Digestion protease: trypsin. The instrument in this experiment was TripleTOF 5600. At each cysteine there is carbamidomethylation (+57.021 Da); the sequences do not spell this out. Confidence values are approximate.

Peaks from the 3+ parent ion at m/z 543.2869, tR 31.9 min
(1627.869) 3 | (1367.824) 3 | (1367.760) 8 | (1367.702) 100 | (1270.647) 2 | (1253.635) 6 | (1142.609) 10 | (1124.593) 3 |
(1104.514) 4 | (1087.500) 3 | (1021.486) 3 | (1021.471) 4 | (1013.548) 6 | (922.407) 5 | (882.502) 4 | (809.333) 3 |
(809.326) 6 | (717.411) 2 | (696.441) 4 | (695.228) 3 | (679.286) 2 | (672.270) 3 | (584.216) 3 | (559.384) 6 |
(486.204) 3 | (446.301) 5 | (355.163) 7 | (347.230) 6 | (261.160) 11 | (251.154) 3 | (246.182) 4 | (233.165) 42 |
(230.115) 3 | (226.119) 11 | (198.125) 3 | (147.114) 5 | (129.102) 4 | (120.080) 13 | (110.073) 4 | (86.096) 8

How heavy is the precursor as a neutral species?
Take the m/z, subtract 1.00728, multiply what remains by 3, and you get 1626.839 Da.

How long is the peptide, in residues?
The peptide has 14 residues.

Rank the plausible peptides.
{"FIPQEMGEHLVTVK": "99%"}

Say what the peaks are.
86.096 = L/I immonium, 110.073 = H immonium, 120.080 = F immonium, 129.102 = y1-H2O, 147.114 = y1, 198.125 = int(PQ-CO), 226.119 = int(PQ), 233.165 = a2, 246.182 = y2, 261.160 = b2, 347.230 = y3, 355.163 = int(PQE), 446.301 = y4, 486.204 = int(PQEM), 559.384 = y5, 672.270 = int(PQEMGE), 696.441 = y6, 882.502 = y8, 1013.548 = y9, 1253.635 = y11-NH3, 1270.647 = y11, 1367.702 = y12

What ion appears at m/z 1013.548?
m/z 1013.548: y9, the last 9 residues (MGEHLVTVK), charge 1+.